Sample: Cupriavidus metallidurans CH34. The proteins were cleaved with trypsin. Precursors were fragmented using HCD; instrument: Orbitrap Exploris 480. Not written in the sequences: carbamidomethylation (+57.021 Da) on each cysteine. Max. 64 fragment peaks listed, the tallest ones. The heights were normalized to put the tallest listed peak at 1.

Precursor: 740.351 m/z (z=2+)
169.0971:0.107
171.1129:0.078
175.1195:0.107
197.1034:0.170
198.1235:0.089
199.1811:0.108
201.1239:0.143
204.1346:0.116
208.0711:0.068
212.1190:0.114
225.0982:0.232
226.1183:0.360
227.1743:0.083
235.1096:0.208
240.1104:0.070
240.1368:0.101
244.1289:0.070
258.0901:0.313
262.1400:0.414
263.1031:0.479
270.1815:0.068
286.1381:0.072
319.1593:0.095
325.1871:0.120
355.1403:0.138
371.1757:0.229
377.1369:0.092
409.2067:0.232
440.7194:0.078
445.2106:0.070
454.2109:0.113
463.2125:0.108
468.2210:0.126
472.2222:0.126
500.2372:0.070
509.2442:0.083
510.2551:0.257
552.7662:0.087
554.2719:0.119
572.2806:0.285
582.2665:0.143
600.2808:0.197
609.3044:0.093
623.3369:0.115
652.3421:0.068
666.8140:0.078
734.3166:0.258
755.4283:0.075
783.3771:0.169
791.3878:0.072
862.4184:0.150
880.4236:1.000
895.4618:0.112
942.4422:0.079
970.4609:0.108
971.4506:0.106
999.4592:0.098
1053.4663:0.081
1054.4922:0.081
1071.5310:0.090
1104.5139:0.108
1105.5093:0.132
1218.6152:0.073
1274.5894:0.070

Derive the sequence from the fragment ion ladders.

Precursor (2+) at m/z 740.351: neutral mass 1478.687 Da.

y ions in order from the C-terminus, measured from water plus a proton (19.018):
y2 262.1400: +243.1222 = a gap that may be D + K, or R + S (this step gives no order)
y3 409.2067: +147.0667 = F
y4 510.2551: +101.0484 = T
y5 623.3369: +113.0818 = L/I
y6 783.3771: +160.0402 = C(+57.02)
y7 880.4236: +97.0465 = P
y9 1104.5139: +224.0903 = a gap that may be H + S (this step gives no order)
From: last y ion; to: whole peptide (MH+); difference: 375.18 = an unread stretch

b-ion series, N-terminus onward, starting at 1.007 (a proton):
b2 263.1031: +262.0958 = a gap that may be D + F, or M + M (this step gives no order)
b4 463.2125: +200.1094 = a gap that may be L/I + S, or T + V (this step gives no order)
b5 600.2808: +137.0683 = H
b ion 970.4609: +370.1801 = an unread stretch

b 263.1031 plus y 1104.5139 differs from the neutral mass plus two protons by 113.09 = L/I
b 463.2125 plus y 1104.5139 differs from the neutral mass plus two protons by 87.02 = S

So far the sequence reads {262.0958}LSHPCLTF{243.1222}, with masses in place of the unread parts. Each L may be isoleucine.

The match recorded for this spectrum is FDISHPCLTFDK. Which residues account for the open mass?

The gap of 262.0958 is FD, calculated 262.095.
The gap of 243.1222 is DK, calculated 243.122.
Calculated mass 1478.686 Da; observed 1478.687 Da.

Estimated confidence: 99%
Peaks accounted for: y7 at 880.4236 | b2 at 263.1031 | y2 at 262.1400 | internal PC at 258.0901 | a5 at 572.2806 | internal PCLTFD at 734.3166 | y4 at 510.2551 | y3 at 409.2067 | internal SH at 225.0982 | internal PCL at 371.1757 | a2 at 235.1096 | b5 at 600.2808 | internal SH-CO at 197.1034 | y6 at 783.3771 | y7-H2O at 862.4184 | internal IS at 201.1239 | b5-H2O at 582.2665 | y9 M+1 at 1105.5093 | internal PCLT at 472.2222 | y5 at 623.3369 | y9 at 1104.5139 | b8 at 970.4609 | b4 at 463.2125 | y8-H2O at 999.4592 | y10²⁺ at 609.3044 | y9²⁺ at 552.7662 | y8²⁺ at 509.2442 | b9-H2O at 1053.4663 | y7²⁺ at 440.7194 | y11²⁺ at 666.8140 | y2-H2O at 244.1289 | y8-H2O²⁺ at 500.2372 | b4-H2O at 445.2106